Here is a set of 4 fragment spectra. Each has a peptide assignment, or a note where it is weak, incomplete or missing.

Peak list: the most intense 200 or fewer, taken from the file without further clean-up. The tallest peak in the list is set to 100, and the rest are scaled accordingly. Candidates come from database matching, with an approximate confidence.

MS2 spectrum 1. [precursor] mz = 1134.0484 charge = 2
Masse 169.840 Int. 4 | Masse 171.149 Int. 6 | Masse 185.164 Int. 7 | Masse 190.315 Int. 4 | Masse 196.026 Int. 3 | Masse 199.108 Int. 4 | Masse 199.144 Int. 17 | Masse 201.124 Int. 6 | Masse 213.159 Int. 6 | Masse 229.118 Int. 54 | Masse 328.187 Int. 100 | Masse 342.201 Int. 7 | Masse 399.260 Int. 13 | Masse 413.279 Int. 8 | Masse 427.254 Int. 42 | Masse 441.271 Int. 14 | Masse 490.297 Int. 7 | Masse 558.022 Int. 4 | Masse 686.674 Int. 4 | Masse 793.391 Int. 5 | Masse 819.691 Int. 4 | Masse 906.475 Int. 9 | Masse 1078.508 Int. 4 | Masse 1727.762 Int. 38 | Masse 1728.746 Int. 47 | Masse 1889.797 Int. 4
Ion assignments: 490.297 (y4+) | 793.391 (y7+ +MGD) | 906.475 (y8+ +I) | 1078.508 (y10+ +GD) | 1727.762 (y15+) | 229.118 (b2+ +VE) | 328.187 (b3+ +V) | 427.254 (b4+ +V) | 201.124 (a2+) | 399.260 (a4+) | 171.149 (VV-CO internal) | 185.164 (VI-CO internal) | 199.144 (VV internal) | 213.159 (VI internal) | 441.271 (EVVI internal)
Putative IDs: {"VEVVIPEEYMGDIMGDITSR[+14.0157]": 0.30, "VEVVIPEEYMGDIMGD[+14.0157]ITSR": 0.10, "anything else": 0.60}
Same sequence; the site is what is uncertain.

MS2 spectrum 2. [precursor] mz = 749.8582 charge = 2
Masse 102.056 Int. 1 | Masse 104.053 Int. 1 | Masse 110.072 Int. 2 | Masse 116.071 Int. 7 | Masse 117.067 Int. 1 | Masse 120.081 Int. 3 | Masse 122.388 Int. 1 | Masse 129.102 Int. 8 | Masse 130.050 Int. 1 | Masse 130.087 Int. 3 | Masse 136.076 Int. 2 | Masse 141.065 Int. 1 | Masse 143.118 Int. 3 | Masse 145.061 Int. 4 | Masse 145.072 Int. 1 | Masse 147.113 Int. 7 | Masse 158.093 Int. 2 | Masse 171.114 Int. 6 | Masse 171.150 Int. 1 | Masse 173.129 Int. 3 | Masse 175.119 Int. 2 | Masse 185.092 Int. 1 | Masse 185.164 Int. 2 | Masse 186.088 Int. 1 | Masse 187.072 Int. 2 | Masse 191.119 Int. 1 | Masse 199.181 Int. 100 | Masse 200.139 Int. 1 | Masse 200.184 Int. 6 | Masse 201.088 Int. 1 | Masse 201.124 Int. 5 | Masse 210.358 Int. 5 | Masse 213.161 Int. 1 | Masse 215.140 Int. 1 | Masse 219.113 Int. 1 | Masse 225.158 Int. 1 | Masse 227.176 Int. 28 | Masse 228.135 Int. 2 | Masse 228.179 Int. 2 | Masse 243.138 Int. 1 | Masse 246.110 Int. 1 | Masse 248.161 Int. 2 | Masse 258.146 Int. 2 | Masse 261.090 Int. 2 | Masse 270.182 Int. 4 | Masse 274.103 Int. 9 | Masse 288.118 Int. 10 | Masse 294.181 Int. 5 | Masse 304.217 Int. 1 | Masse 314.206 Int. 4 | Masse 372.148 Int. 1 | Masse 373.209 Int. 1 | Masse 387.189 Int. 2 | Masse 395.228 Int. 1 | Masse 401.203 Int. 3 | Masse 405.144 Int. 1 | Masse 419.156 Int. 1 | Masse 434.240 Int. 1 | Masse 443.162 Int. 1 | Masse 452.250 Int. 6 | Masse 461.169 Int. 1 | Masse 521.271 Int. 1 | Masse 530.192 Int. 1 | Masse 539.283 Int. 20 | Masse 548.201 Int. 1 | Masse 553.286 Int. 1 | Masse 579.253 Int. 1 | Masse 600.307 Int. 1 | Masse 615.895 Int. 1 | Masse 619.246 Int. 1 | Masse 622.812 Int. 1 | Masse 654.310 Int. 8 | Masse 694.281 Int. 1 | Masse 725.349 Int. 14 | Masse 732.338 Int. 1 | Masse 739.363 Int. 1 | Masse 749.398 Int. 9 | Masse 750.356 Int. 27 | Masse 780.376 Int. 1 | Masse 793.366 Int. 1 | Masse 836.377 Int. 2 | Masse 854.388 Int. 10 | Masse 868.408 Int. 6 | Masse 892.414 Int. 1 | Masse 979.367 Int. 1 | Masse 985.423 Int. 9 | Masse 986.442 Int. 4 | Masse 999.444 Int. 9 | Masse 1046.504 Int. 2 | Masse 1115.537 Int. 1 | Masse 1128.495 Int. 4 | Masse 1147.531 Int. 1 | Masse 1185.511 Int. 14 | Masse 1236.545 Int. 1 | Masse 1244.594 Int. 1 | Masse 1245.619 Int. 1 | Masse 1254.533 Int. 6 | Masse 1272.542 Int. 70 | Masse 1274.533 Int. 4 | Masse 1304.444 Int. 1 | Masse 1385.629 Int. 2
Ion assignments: 147.113 (y1+ +K) | 294.181 (y2+ +F) | 395.228 (y3+ +T) | 452.250 (y4+ +G) | 539.283 (y5+ +S) | 654.310 (y6+ +D) | 725.349 (y7+ +A) | 854.388 (y8+ +E) | 985.423 (y9+ +M) | 1128.495 (y10+ +E[+14.0157]) | 1185.511 (y11+ +G) | 1272.542 (y12+ +S) | 1385.629 (y13+ +I) | 227.176 (b2+ +II) | 314.206 (b3+ +S) | 129.102 (y1-H2O+) | 130.087 (y1-NH3+) | 434.240 (y4-H2O+) | 521.271 (y5-H2O+) | 836.377 (y8-H2O+) | 1254.533 (y12-H2O+) | 199.181 (a2+) | 117.067 (SG-CO internal) | 145.061 (SG internal) | 173.129 (IS-CO internal) | 187.072 (AD internal) | 201.088 (GE[+14.0157] internal) | 201.124 (IS internal) | 246.110 (SGT internal) | 258.146 (ISG internal) | 261.090 (ME internal) | 274.103 (ADS internal) | 288.118 (SGE[+14.0157] internal) | 401.203 (ISGE[+14.0157] internal) | 461.169 (GE[+14.0157]ME internal) | 102.056 (imm. E) | 104.053 (imm. M) | 120.081 (imm. F) | 200.184 (a2+ 13C) | 228.179 (b2+ 13C)
Putative IDs: {"IISGE[+14.0157]MEADSGTFK": 0.75, "IISGEME[+14.0157]ADSGTFK": 0.10, "anything else": 0.15}
Same sequence; the site is what is uncertain.

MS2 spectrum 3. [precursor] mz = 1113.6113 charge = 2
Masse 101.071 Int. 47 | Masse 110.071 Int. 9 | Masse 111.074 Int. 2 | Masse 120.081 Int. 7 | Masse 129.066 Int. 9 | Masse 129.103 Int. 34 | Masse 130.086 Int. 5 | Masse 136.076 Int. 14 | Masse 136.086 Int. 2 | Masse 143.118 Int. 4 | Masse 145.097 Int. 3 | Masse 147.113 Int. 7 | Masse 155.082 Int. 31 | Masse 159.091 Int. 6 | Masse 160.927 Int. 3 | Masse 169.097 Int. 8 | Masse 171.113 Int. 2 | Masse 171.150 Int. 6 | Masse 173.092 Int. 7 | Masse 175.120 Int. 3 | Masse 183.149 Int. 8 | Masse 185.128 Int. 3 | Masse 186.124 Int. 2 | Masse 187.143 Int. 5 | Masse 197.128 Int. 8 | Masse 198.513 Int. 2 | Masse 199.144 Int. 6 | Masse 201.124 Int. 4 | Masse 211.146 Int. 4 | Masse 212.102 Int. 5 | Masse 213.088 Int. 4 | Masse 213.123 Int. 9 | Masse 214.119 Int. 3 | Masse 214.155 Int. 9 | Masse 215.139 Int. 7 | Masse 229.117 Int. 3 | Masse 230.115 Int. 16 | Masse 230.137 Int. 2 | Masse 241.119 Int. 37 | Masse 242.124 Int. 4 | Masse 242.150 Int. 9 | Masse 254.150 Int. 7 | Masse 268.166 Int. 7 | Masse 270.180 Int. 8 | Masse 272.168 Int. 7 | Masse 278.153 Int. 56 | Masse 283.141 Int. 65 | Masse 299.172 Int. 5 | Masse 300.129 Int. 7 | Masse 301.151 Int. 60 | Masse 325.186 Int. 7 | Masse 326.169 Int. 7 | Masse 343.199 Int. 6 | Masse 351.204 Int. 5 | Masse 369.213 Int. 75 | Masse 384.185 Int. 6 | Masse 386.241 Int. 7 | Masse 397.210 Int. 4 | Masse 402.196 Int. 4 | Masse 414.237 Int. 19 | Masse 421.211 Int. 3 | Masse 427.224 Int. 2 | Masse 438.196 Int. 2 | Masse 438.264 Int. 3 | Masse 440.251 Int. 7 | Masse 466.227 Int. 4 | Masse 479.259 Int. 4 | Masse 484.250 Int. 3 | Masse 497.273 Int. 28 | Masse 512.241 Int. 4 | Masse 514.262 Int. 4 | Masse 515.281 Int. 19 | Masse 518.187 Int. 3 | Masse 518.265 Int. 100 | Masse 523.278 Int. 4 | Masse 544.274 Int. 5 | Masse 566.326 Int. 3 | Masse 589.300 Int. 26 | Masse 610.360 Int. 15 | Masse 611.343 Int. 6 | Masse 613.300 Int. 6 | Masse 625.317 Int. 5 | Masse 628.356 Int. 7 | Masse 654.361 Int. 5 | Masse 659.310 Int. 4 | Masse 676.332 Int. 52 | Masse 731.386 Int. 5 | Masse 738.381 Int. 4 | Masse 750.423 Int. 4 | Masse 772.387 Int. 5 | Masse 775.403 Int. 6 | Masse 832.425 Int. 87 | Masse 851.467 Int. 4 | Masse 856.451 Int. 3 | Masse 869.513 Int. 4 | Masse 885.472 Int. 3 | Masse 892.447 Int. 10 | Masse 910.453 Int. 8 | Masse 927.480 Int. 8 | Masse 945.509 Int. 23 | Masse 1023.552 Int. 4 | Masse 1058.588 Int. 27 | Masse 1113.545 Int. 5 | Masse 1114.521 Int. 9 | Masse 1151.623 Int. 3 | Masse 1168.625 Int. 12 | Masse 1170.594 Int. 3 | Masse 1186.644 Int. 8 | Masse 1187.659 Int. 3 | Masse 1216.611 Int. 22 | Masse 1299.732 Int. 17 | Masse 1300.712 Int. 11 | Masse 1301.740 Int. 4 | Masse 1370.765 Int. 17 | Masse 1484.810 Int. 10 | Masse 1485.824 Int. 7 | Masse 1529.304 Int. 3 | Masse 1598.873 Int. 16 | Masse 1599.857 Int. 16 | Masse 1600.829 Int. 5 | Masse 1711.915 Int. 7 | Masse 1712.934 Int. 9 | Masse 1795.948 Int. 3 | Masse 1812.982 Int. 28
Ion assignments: 278.153 (y2+ +KM) | 421.211 (y3+ +E[+14.0157]) | 518.265 (y4+ +P) | 589.300 (y5+ +A) | 676.332 (y6+ +S) | 775.403 (y7+ +V) | 832.425 (y8+ +G) | 945.509 (y9+ +I) | 1058.588 (y10+ +L) | 1186.644 (y11+ +Q) | 1299.732 (y12+ +L) | 1370.765 (y13+ +A) | 1484.810 (y14+ +N) | 1598.873 (y15+ +N) | 1711.915 (y16+ +L) | 1812.982 (y17+ +T) | 173.092 (b2+ +AT) | 301.151 (b3+ +Q) | 414.237 (b4+ +I) | 515.281 (b5+ +T) | 628.356 (b6+ +L) | 856.451 (b8+ +NN) | 927.480 (b9+ +A) | 1168.625 (b11+ +LQ) | 659.310 (y6-NH3+) | 1795.948 (y17-NH3+) | 155.082 (b2-H2O+) | 283.141 (b3-H2O+) | 397.210 (b4-NH3+) | 497.273 (b5-H2O+) | 610.360 (b6-H2O+) | 611.343 (b6-NH3+) | 910.453 (b9-NH3+) | 1023.552 (b10-NH3+) | 1151.623 (b11-NH3+) | 145.097 (a2+) | 386.241 (a4+) | 143.118 (IG-CO internal) | 169.097 (AP internal) | 171.113 (IG internal) | 185.128 (AL internal) | 187.143 (IT-CO internal) | 197.128 (IT-H2O internal) | 212.102 (TQ-H2O internal) | 213.123 (PE[+14.0157]-CO internal) | 214.155 (QI-CO internal) | 215.139 (IT internal) | 230.115 (TQ internal) | 241.119 (PE[+14.0157] internal) | 242.150 (QI internal) | 270.180 (IGV internal) | 299.172 (NAL internal) | 300.129 (NNA internal) | 325.186 (TQI-H2O internal) | 343.199 (TQI internal) | 351.204 (PE[+14.0157]K-H2O internal) | 369.213 (PE[+14.0157]K internal) | 440.251 (APE[+14.0157]K internal) | 101.071 (imm. Q) | 242.124 (PE[+14.0157] internal 13C) | 1485.824 (y14+ 13C)
Putative IDs: {"ATQITLNNALQLIGVSAPE[+14.0157]KM": 0.90}

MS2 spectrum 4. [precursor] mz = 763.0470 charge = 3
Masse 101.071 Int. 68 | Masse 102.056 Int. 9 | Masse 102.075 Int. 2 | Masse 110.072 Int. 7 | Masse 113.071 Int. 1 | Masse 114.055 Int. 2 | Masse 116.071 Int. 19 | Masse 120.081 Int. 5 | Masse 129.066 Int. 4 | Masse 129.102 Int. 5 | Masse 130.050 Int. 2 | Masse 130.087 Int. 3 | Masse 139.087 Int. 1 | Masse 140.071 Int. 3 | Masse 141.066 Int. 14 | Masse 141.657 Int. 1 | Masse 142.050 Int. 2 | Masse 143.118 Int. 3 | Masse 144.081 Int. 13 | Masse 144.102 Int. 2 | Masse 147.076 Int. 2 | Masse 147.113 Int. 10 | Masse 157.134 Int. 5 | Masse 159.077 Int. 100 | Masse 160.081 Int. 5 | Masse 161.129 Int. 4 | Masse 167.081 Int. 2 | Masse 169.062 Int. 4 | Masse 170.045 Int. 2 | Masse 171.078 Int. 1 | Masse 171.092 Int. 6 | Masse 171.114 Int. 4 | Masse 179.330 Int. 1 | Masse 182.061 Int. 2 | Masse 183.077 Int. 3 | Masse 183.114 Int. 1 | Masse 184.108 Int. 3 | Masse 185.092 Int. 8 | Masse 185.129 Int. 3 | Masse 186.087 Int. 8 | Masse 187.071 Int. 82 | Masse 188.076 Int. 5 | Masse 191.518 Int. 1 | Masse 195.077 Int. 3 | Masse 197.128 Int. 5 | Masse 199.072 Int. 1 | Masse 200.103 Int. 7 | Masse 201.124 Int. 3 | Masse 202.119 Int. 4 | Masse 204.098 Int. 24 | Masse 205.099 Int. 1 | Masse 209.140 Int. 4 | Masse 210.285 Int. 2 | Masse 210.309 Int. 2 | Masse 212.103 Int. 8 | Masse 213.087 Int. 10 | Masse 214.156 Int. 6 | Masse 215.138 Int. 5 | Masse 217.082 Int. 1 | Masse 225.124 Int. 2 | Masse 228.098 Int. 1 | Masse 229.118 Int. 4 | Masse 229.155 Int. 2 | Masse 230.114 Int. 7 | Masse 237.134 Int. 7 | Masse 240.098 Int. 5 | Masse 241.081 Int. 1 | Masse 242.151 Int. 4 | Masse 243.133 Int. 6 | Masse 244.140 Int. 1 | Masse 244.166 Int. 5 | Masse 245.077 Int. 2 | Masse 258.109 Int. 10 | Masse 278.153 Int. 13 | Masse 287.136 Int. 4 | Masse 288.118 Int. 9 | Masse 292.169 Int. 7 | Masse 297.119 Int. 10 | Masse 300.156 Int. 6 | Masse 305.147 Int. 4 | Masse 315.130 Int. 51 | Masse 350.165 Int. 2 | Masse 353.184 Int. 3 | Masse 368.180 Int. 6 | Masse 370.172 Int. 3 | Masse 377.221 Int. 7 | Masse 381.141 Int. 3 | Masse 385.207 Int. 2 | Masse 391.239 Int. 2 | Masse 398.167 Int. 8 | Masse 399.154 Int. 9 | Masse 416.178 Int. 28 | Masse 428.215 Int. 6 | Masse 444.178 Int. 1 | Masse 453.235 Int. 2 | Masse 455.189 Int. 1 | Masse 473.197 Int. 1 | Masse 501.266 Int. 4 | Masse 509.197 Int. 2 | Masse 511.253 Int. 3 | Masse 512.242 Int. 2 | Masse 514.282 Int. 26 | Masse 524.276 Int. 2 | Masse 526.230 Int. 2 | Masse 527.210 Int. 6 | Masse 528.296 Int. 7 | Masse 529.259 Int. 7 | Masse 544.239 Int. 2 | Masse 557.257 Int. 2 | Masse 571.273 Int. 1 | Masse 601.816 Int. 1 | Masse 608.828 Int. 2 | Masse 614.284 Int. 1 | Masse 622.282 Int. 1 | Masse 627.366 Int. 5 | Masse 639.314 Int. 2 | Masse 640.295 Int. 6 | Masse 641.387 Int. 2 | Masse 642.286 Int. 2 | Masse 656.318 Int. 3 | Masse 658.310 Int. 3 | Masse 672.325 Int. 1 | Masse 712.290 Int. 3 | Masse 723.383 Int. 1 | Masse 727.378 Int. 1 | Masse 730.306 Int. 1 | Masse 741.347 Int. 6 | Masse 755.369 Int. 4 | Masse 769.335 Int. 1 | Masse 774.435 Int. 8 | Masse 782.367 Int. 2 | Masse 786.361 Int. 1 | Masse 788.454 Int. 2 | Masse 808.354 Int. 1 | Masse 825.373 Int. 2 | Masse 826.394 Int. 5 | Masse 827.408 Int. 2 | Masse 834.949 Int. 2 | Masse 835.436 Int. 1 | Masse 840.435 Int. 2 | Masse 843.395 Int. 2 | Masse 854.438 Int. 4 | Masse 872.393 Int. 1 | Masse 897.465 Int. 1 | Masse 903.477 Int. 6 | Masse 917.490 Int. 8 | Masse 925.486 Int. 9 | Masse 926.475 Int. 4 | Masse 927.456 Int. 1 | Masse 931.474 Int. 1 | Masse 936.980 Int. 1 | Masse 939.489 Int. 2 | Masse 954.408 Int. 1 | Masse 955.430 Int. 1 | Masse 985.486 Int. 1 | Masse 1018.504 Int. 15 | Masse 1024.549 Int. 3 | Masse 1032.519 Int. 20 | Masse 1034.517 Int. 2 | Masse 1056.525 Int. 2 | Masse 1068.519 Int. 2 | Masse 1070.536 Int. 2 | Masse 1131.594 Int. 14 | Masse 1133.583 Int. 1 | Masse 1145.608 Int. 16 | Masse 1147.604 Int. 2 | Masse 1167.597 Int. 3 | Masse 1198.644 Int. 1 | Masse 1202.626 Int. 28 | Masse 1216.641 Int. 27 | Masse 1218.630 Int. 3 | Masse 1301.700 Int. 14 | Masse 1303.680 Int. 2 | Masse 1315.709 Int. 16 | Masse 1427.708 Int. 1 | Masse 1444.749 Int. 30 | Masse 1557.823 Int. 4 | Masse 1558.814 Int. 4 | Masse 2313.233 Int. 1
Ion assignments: 147.113 (y1+ +K) | 278.153 (y2+ +M) | 377.221 (y3+ +V) | 514.282 (y4+ +H) | 627.366 (y5+ +I) | 774.435 (y6+ +F) | 917.490 (y7+ +E[+14.0157]) | 1032.519 (y8+ +D) | 1145.608 (y9+ +L) | 1216.641 (y10+ +A) | 608.828 (y10++) | 1315.709 (y11+ +V) | 1444.749 (y12+ +E) | 1557.823 (y13+ +I) | 187.071 (b2+ +DA) | 315.130 (b3+ +Q) | 416.178 (b4+ +T) | 473.197 (b5+ +G) | 730.306 (b7+ +EQ) | 129.102 (y1-H2O+) | 130.087 (y1-NH3+) | 169.062 (b2-H2O+) | 297.119 (b3-H2O+) | 398.167 (b4-H2O+) | 399.154 (b4-NH3+) | 455.189 (b5-H2O+) | 712.290 (b7-H2O+) | 825.373 (b8-H2O+) | 954.408 (b9-H2O+) | 159.077 (a2+) | 287.136 (a3+) | 143.118 (VA-CO internal) | 157.134 (AL-CO internal) | 171.114 (VA internal) | 185.129 (AL internal) | 200.103 (AQ internal) | 201.124 (EV-CO internal) | 202.119 (QT-CO internal) | 209.140 (HV-CO internal) | 212.103 (QT-H2O internal) | 214.156 (QI-CO internal) | 215.138 (IE-CO internal) | 225.124 (IE-H2O internal) | 229.118 (EV internal) | 230.114 (QT internal) | 237.134 (HV internal) | 240.098 (EQ-H2O internal) | 242.151 (QI internal) | 243.133 (IE internal) | 258.109 (EQ internal) | 288.118 (TGE internal) | 300.156 (EVA internal) | 428.215 (GEQI internal) | 101.071 (imm. Q) | 102.056 (imm. E) | 110.072 (imm. H) | 120.081 (imm. F) | 102.075 (imm. Q 13C) | 160.081 (a2+ 13C) | 188.076 (b2+ 13C) | 1558.814 (y13+ 13C)
Putative IDs: {"DAQTGEQIEVALDE[+14.0157]FIHVMK": 0.45, "DAQTGEQIEVALD[+14.0157]EFIHVMK": 0.25, "DAQTGEQIE[+14.0157]VALDEFIHVMK": 0.20, "anything else": 0.10}
Same sequence; the site is what is uncertain.

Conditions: Organism: Bacillus subtilis subsp. subtilis str. 168. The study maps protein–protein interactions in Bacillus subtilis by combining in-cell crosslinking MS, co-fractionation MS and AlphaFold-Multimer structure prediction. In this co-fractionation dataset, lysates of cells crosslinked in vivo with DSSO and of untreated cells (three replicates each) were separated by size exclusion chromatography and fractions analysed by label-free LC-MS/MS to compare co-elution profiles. The proteins were cleaved with trypsin. MS instrument: Q Exactive.